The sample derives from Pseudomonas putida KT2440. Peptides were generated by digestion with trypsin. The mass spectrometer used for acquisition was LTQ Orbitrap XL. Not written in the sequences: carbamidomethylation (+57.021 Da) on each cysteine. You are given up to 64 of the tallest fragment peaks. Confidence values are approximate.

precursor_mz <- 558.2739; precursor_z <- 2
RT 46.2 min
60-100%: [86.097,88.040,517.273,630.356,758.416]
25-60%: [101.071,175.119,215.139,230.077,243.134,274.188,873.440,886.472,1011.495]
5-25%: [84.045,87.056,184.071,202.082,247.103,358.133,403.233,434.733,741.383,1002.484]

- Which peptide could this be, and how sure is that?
  NDQQLNEVR [high, 99%]

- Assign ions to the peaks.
  y1+ = 175.119; y2+ = 274.188; y3+ = 403.233; y4+ = 517.273; y5+ = 630.356; y6+ = 758.416; y7+ = 886.472; b2+ = 230.077; b3+ = 358.133; y6-NH3+ = 741.383; y7-H2O++ = 434.733; a1+ = 87.056; a2+ = 202.082; E-H2O immonium = 84.045; L/I immonium = 86.097; D immonium = 88.040; Q immonium = 101.071